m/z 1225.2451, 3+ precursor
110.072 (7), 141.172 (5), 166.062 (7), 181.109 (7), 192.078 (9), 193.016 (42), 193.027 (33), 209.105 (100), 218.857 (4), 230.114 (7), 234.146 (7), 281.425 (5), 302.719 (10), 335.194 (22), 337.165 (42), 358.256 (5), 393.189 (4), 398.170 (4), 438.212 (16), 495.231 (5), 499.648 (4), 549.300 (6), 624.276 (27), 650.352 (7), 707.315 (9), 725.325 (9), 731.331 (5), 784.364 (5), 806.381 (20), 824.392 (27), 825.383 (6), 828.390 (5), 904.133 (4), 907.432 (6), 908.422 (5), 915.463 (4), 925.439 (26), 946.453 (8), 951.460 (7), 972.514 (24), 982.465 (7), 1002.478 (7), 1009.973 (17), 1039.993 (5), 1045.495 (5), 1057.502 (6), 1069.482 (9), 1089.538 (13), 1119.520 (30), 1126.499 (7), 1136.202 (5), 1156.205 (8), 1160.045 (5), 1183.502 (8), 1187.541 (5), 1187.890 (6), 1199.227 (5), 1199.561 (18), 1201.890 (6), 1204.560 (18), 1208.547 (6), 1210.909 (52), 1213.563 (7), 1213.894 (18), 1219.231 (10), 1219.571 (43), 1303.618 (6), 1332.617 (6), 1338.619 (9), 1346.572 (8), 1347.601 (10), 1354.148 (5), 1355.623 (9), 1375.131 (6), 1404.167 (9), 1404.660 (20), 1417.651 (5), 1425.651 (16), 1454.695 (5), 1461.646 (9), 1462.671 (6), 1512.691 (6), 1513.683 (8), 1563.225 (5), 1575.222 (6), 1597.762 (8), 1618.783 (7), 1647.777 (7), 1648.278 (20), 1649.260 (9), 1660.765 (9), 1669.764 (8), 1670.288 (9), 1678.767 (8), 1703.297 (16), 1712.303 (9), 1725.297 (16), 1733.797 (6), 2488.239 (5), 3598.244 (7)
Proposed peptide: AHQTGETVTGSGTQTQAGATQTVEQDSSHQTGR[+0.9840]TSK (moderate) or AHQTGETVTGSGTQTQAGATQTVEQDSSHQ[+0.9840]TGRTSK (very weak)
Precursor neutral mass: 3672.713 Da
Peak annotations, assuming the first: 110.072 [immonium H] | 181.109 [a2] | 209.105 [b2] | 230.114 [internal QT] | 234.146 [y2] | 335.194 [y3] | 337.165 [b3] | 438.212 [b4] | 495.231 [b5] | 549.300 [y5] | 624.276 [b6] | 650.352 [y6] | 707.315 [b7-H2O] | 725.325 [b7] | 731.331 [y13^2] | 784.364 [b16-NH3^2] | 806.381 [b8-H2O] | 824.392 [b8] | 828.390 [b17^2] | 907.432 [b9-H2O] | 908.422 [b9-NH3] | 915.463 [y8] | 925.439 [b9] | 982.465 [b10] | 1009.973 [y19^2] | 1045.495 [y20^2] | 1057.502 [b22^2] | 1069.482 [b11] | 1089.538 [y10] | 1126.499 [b12] | 1160.045 [y22^2] | 1187.541 [y11-NH3] | 1204.560 [y11] | 1219.231 [prec-H2O^3] | 1219.571 [prec-NH3^3] | 1332.617 [y12] | 1355.623 [b14] | 1375.131 [y27^2] | 1425.651 [y28^2] | 1461.646 [y13] | 1512.691 [b30^2] | 1563.225 [b31^2] | 1660.765 [y33-NH3^2] | 1670.288 [b33^2]

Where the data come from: The sample analysed here came from Homo sapiens. Experimental condition: material: saliva; clinical group: healthy; fraction: 6. The protease used was trypsin. Note that fragmentation was by HCD.